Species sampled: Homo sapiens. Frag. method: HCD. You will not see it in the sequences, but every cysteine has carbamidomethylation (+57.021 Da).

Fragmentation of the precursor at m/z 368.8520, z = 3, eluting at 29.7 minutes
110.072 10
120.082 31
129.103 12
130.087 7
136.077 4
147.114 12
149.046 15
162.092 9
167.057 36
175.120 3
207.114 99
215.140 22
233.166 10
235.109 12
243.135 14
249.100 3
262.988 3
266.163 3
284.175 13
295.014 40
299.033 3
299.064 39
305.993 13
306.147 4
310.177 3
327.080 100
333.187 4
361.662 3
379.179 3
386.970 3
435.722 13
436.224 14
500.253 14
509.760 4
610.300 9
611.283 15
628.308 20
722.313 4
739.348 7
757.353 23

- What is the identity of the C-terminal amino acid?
  The residue is lysine (K).

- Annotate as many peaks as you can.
  147.114 y1 +K | 284.175 y2 +H | 207.114 y3²⁺ +E | 500.253 y4 +S | 628.308 y5 +Q | 757.353 y6 +E | 379.179 y6²⁺ | 435.722 y7²⁺ +L | 235.109 b2 +SF | 129.103 y1-H2O | 130.087 y1-NH3 | 266.163 y2-H2O | 610.300 y5-H2O | 611.283 y5-NH3 | 306.147 y5-NH3²⁺ | 739.348 y6-H2O | 215.140 internal LE-CO | 243.135 internal LE | 110.072 imm(H) | 120.082 imm(F)

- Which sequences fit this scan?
  SFLEQSEHK
Estimated probability: 99%